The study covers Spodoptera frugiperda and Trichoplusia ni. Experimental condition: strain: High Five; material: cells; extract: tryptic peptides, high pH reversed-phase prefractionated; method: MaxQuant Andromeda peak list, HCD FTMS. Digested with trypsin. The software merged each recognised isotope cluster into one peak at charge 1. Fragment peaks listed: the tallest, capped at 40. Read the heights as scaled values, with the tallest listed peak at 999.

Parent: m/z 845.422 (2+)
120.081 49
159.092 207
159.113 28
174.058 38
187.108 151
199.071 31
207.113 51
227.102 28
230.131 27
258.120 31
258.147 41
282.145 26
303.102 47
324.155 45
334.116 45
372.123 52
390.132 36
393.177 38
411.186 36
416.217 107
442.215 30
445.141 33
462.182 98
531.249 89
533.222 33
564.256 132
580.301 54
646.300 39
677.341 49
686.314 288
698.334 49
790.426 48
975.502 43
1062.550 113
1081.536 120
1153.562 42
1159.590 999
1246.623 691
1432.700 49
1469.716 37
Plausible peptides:
* SVAWSPSGQLLATC[+57.0215]GR (firm, 99%)
Mods: carbamidomethylation on C14
Monoisotopic mass: 1688.8304 Da
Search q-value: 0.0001
Observed mass: 1688.829 Da
Residues the ladder does not order: S1-V2, G8-Q9, A12-R16
Fragment annotation:
120.081 49 none
159.092 207 imm(W)
159.113 28 a2
174.058 38 none
187.108 151 b2
199.071 31 none
207.113 51 none
227.102 28 none
230.131 27 none
258.120 31 none
258.147 41 b3
282.145 26 none
303.102 47 none
324.155 45 none
334.116 45 none
372.123 52 none
390.132 36 none
393.177 38 none
411.186 36 none
416.217 107 none
442.215 30 none
445.141 33 none
462.182 98 none
531.249 89 none
533.222 33 none
564.256 132 y5
580.301 54 y11(2+)
646.300 39 none
677.341 49 y6
686.314 288 none
698.334 49 none
790.426 48 y7
975.502 43 y9
1062.550 113 y10
1081.536 120 none
1153.562 42 none
1159.590 999 y11
1246.623 691 y12
1432.700 49 y13
1469.716 37 none